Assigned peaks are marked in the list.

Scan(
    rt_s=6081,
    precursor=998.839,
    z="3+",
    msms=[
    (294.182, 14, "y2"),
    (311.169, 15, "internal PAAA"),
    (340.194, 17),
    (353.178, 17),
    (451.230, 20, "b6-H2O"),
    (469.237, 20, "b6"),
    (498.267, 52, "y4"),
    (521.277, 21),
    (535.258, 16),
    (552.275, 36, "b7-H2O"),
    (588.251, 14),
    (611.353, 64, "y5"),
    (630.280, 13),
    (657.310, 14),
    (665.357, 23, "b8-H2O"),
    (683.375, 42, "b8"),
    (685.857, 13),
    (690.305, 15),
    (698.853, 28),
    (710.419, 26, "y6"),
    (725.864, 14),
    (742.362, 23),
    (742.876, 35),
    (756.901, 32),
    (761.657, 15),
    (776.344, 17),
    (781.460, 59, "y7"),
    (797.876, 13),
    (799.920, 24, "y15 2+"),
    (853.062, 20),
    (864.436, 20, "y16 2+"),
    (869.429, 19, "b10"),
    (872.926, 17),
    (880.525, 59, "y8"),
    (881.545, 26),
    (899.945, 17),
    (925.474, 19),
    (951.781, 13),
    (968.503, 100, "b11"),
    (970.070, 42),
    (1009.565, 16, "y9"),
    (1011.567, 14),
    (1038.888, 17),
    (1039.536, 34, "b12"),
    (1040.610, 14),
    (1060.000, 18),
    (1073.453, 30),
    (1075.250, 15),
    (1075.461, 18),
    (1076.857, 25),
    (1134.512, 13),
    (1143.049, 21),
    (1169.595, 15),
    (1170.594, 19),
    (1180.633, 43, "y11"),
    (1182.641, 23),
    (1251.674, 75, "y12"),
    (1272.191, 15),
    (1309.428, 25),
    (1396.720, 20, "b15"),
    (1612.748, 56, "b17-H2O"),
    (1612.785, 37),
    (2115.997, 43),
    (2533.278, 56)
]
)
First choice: TGPAAATLGEVAEVESM(+15.99)IAGNEVAVIGFFK
Confidence in the match: 99%
Close rivals: none
PTMs: oxidation on M17 | Molecular formula: C133H212N32O44S | Matched intensity: 49% | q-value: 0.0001 | Protein: Protein disulfide-isomerase (P4HB, A0A674DRI7) | Observed mass: 2993.495 Da | Order not shown by the fragments: T1-A6, T7-L8, G9-E10, E13-V14, S16-I18, G20-N21, G27-F28, F29-K30

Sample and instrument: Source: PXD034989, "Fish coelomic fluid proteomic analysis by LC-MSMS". Digestion: trypsin. Data acquired on timsTOF Pro.